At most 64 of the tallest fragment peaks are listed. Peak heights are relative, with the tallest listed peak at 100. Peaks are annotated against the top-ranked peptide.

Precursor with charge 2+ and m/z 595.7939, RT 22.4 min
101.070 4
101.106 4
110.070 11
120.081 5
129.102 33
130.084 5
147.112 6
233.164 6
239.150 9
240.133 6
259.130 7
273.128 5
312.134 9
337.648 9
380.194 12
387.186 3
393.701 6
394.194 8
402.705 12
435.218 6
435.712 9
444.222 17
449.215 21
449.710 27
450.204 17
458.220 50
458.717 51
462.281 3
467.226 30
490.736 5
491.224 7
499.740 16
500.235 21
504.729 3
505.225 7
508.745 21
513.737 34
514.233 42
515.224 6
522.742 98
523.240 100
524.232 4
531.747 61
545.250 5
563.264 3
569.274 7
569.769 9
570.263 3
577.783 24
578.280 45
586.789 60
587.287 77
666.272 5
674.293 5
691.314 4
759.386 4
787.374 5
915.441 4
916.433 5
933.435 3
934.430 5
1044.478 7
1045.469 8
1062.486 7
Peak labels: nothing assigned
Peptide matches: no peptide assigned
Precursor neutral mass: 1189.573 Da

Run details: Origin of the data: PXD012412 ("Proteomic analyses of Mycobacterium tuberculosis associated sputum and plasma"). Species listed for the study: Mycobacterium tuberculosis and Homo sapiens. The sample: material: blood plasma; extract: FASP tryptic digest. Digestion of the proteins employed trypsin. Mass spectrometer Q Exactive, fragmentation HCD.